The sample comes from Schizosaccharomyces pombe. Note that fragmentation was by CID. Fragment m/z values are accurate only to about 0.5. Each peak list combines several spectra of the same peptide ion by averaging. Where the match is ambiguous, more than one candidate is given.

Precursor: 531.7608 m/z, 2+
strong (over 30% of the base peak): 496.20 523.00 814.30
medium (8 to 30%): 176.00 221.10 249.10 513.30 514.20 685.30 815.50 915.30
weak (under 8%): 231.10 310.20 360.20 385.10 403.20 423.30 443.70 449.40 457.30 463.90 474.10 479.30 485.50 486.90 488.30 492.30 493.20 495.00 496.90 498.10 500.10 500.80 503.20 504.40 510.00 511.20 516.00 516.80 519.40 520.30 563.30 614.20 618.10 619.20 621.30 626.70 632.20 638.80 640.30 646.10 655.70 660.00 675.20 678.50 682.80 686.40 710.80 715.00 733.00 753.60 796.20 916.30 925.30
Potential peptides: {"FTEFDLYK": 0.99}
Mods: none | Formula: C52H71N9O15 | Intensity explained: 55% | Bond coverage: 5 of 7 | Source protein: Phosphatidate cytidylyltransferase, mitochondrial (tam41, O74339) | Location: 217-224 | Organism: Schizosaccharomyces pombe
Interpreted peaks: 221.10 = a2, 231.10 = b2-H2O, 249.10 = b2, 310.20 = y2, 360.20 = b3-H2O, 423.30 = y3, 523.00 = parent-H2O++, 640.30 = b5, 685.30 = y5, 686.40 = y5 13C, 814.30 = y6, 915.30 = y7